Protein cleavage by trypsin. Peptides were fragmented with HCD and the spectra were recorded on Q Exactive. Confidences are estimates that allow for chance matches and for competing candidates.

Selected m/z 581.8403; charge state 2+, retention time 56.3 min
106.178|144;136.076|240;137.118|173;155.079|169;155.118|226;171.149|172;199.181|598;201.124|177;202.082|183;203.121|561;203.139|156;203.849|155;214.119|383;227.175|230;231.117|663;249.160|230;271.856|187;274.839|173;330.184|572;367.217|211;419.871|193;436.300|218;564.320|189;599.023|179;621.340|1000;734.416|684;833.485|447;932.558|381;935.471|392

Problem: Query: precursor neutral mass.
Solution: Evaluating 2 × (m/z − 1.00728) gives 1161.666 Da.

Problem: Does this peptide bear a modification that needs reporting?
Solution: Yes, it carries a heavy SILAC label on R11.

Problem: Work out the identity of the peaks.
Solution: a2 at 203.121 | b2 at 231.117 | b3 at 330.184 | y5 at 564.320 | y6 at 621.340 | y7 at 734.416 | y8 at 833.485 | y9 at 932.558

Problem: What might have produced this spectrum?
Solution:
1. VMVVLGPQTGR[+6.0201] (99%)

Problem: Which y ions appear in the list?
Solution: y5, y6, y7, y8 and y9.

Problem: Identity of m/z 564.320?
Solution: Ion y5 is the peak at m/z 564.320: the last 5 residues (PQTGR), charge 1+.

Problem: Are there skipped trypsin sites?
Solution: Missed sites: 0.